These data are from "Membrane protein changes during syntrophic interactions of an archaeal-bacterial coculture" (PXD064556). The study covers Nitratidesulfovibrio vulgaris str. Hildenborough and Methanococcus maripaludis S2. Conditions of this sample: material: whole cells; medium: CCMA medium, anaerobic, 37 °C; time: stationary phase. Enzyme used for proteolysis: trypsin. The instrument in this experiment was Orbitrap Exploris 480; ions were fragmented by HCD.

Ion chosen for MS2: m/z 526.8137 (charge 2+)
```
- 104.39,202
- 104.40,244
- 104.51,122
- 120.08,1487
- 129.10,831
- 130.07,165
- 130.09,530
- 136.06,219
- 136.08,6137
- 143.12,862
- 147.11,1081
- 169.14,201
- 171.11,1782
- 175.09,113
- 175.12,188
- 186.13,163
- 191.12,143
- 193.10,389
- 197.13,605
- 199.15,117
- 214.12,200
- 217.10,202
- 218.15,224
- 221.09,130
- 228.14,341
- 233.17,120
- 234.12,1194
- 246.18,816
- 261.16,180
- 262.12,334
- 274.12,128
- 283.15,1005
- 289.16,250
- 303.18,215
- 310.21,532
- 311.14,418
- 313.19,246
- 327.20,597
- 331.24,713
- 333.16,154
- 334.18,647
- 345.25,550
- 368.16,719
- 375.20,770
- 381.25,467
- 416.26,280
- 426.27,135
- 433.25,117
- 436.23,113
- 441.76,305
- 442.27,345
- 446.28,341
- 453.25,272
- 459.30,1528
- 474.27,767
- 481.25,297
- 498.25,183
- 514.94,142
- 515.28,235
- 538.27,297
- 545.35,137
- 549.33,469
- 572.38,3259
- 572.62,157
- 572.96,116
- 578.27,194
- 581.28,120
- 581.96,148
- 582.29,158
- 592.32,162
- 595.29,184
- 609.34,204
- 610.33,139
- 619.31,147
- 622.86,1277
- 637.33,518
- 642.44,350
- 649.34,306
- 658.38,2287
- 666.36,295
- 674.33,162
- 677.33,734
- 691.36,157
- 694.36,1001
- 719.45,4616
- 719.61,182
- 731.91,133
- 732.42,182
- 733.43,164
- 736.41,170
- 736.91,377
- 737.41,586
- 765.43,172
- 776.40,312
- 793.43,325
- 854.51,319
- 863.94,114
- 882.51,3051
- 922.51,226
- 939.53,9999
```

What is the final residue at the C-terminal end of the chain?
Lysine, K.

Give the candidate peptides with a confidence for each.
IGYFLNVVK (99%)

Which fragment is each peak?
y8 at 939.53, imm. Y at 136.08, y6 at 719.45, y5 at 572.38, y7 at 882.51, b2 at 171.11, y4 at 459.30, imm. F at 120.08, y1 at 147.11, int YF-CO at 283.15, a2 at 143.12, y1-H2O at 129.10, y2 at 246.18, int FLN at 375.20, int FLNV at 474.27, int GYF at 368.16, b3 at 334.18, int LNV at 327.20, y3 at 345.25, y1-NH3 at 130.09, int YF at 311.14, int GY-CO at 193.10, y4-NH3 at 442.27, int LN at 228.14, y7²⁺ at 441.76, b4 at 481.25, int YFLN at 538.27, a4 at 453.25, int NVV at 313.19, y8-NH3 at 922.51, int FL at 261.16, int LNVV at 426.27, int GY at 221.09, int FL-CO at 233.17, y7-NH3²⁺ at 433.25, int VV at 199.15
Likely also present: NFAFSRPDLLIAGR, charge 3, m/z 526.30; its peaks: y1 at 175.12, b2 at 262.12, y3 at 303.18, y4 at 416.26, y6 at 642.44, y8 at 854.51